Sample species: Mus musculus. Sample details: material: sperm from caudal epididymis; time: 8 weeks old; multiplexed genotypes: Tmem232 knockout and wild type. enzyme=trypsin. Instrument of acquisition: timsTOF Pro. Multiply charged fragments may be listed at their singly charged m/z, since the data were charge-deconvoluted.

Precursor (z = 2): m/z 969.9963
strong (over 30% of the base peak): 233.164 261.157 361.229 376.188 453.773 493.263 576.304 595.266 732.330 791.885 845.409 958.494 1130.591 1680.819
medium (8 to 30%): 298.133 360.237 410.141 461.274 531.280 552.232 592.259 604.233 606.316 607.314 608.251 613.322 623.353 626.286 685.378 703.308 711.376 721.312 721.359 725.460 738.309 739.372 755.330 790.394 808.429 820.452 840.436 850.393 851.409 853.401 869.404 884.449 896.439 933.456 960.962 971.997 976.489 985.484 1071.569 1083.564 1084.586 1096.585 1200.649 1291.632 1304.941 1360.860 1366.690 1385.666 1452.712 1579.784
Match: no reliable match
Observed mass: 1937.978 Da